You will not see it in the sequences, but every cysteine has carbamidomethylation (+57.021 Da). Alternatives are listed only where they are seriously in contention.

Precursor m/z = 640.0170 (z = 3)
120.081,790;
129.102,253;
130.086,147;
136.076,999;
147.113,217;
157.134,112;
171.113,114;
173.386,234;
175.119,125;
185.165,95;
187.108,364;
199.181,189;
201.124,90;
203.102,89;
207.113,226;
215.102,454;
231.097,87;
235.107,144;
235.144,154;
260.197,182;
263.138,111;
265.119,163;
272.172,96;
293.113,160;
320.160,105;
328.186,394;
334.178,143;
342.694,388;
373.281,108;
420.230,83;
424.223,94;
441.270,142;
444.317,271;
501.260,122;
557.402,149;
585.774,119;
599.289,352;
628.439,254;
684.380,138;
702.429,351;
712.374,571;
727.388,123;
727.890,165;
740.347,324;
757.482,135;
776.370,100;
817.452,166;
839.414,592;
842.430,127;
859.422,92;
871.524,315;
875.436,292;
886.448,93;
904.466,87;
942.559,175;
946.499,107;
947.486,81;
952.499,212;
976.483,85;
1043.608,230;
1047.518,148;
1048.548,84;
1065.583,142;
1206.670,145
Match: VDRNNLYTANEAIALLK
Match confidence: 0.99
Could also be: none close
Mods: none
Chemical formula: C84H140N24O27
Calculated mass: 1917.0320 Da
Precursor error: -1.5 ppm
Bond coverage: 13 of 16
Measured neutral mass: 1917.029 Da
Residues the ladder does not order: V1-D2, R3-N5
Assigned peaks: 136.08 immonium Y; 712.37 b6+; 215.10 b2+; 187.11 a2+; 599.29 b5+; 871.52 y8+; 875.44 b7+; 444.32 y4+; 628.44 y6+; 129.10 y1-H2O+; 1043.61 y10+; 147.11 y1+; 260.20 y2+; 942.56 y9+; 265.12 int. YT; 557.40 y5+; 1047.52 b9+; 130.09 y1-NH3+; 1206.67 y11+; 684.38 a6+; 757.48 y7+; 373.28 y3+; 976.48 b8+

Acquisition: Label-free metaproteomics of stool microbes from healthy volunteers and ulcerative colitis patients, run in parallel with 16S rRNA sequencing, to find proteins differing between the groups. A subset of samples was also enriched with a biotinylated fluorophosphonate probe to profile active serine hydrolases. Sample details: organism: human gut microbiota; material: fecal microbes (stool). Proteolysis was carried out with trypsin. Spectra from Orbitrap Fusion, fragmentation method HCD.